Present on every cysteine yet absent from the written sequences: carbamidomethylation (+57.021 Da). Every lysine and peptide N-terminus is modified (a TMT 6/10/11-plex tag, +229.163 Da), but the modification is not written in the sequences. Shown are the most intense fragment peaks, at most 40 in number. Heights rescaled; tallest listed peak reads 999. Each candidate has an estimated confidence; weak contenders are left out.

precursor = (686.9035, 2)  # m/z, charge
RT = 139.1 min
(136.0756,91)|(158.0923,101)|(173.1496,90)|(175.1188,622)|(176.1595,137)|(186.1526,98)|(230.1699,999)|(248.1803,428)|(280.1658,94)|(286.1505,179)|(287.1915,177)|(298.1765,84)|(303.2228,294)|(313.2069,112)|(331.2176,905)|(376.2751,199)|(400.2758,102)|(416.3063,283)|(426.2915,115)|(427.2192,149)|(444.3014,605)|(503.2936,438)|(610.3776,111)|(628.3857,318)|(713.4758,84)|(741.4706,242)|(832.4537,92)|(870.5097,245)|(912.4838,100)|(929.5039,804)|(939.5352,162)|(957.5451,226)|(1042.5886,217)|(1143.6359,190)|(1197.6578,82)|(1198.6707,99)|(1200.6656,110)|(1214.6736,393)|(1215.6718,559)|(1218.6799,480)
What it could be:
* TLPSLESLQR (firm, 99%)
Formula: C57[13C]4H106N15[15N]O19 | Error: -0.0 ppm | Backbone bonds with an ion: 8 of 9 | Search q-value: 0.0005 | Source protein: Phosphatidylinositol 3,4,5-trisphosphate 5-phosphatase 1 (INPP5D, Q92835) | Species: Homo sapiens | Measured neutral mass: 1371.792 Da
Explained peaks: cleaved tag = 230.1699 | b1 = 331.2176 | y8 = 929.5039 | y1 = 175.1188 | b2 = 444.3014 | y4 = 503.2936 | b4 = 628.3857 | a1 = 303.2228 | a2 = 416.3063 | b6 = 870.5097 | b5 = 741.4706 | b7 = 957.5451 | y9 = 1042.5886 | y2-NH3 = 286.1505 | b7-H2O = 939.5352 | int(PSLE) = 427.2192 | b2-H2O = 426.2915 | b4-H2O = 610.3776 | y1-NH3 = 158.0923 | y8-NH3 = 912.4838 | int(LPS-H2O) = 280.1658 | y7 = 832.4537 | int(LPS) = 298.1765 | a5 = 713.4758

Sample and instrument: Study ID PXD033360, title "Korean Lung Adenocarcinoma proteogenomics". The sample material stems from Homo sapiens. For digestion, trypsin was used. For these measurements the instrument was Q Exactive and fragmentation was done by HCD.